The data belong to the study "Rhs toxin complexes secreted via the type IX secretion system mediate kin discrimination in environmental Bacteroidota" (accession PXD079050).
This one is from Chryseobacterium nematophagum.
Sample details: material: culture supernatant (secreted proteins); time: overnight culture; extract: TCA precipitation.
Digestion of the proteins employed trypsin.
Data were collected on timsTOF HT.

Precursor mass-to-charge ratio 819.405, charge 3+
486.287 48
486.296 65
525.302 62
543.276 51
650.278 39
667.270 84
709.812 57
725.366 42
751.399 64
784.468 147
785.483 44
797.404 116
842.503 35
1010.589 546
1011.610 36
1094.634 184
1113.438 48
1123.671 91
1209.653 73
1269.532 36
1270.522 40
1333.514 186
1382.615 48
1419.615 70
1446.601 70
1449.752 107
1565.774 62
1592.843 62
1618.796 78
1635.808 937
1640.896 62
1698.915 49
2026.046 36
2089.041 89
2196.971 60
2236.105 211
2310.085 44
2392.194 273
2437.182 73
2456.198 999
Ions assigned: 486.296 (y_4) | 842.503 (y_7) | 1010.589 (y_9) | 1123.671 (y_10) | 1698.915 (y_15) | 2089.041 (y_18) | 2236.105 (y_19) | 1333.514 (b_11) | 667.270 (b_11++) | 1446.601 (b_12) | 2196.971 (b_19) | 2310.085 (b_20) | 1269.532 (b_11-CH4SO) | 1382.615 (b_12-CH4SO) | 2456.198 (precursor) | 525.302 (internal PADKI)
Sequence: GYFDQM(+15.99)GQKM(+15.99)DIPADKIPELK
Confidence: 90%
Formula: C108H170N26O35S2
Bond coverage: 9 of 20
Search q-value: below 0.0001
Measured neutral mass: 2455.193 Da